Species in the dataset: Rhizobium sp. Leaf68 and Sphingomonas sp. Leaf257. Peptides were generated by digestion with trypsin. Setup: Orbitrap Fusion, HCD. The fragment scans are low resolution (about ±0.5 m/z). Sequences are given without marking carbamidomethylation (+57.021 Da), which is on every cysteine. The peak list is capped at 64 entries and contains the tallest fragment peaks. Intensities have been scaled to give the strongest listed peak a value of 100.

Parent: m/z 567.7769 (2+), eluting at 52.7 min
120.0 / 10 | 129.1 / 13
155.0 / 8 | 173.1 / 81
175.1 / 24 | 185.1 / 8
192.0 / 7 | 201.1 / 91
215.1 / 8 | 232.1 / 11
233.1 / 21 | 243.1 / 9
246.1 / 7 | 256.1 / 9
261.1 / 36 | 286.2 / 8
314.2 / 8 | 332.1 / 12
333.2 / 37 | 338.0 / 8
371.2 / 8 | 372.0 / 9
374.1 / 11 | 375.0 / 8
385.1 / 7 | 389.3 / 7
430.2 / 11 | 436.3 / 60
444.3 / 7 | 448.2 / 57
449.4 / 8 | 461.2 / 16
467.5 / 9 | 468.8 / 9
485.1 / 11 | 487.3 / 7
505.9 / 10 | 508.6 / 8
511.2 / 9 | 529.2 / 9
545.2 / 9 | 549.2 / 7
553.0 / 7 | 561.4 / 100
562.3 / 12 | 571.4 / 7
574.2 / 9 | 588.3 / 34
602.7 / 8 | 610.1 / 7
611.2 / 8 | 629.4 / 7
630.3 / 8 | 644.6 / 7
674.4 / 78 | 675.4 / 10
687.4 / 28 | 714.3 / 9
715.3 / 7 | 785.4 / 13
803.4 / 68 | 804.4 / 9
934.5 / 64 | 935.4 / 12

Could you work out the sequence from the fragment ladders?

Neutral mass 1133.539 Da (precursor m/z 567.7769, 2+).

Beginning at water plus a proton (19.018), read the y ions from the C-terminus:
y1 175.1: +156.1 = R
y2 246.1: +71.0 = A
y3 333.2: +87.1 = S
y4 448.2: +115.0 = D
y5 561.4: +113.2 = L/I
y6 674.4: +113.0 = L/I
y7 803.4: +129.0 = E
y8 934.5: +131.1 = M
From the last y ion to the whole peptide (MH+): 200.0 = tentatively A + E, or L/I + S, or T + V, order unknown

b-ion ladder, read starting at the N-terminus, from a single proton (1.007):
b2 201.1: +200.1 = tentatively A + E, or L/I + S, or T + V, order unknown
b3 332.1: +131.0 = M
b4 461.2: +129.1 = E
b5 574.2: +113.0 = L/I
b6 687.4: +113.2 = L/I

Reading, N- to C-terminus: [200.1 Da]MELLDSAR (unresolved stretches are given as masses). I and L are not distinguished.

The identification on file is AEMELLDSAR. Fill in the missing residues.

200.1 Da is AE, whose residues add up to 200.080.
Its calculated mass is 1133.539 Da, and the precursor gives 1133.539.

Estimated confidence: high
Peaks accounted for: 173.1 a2, 175.1 y1, 201.1 b2, 246.1 y2, 314.2 b3-18, 332.1 b3, 333.2 y3, 430.2 y4-18, 448.2 y4, 449.4 y4 isotope, 461.2 b4, 561.4 y5, 562.3 y5 isotope, 574.2 b5, 674.4 y6, 675.4 y6 isotope, 687.4 b6, 803.4 y7, 804.4 y7 isotope, 934.5 y8, 935.4 y8 isotope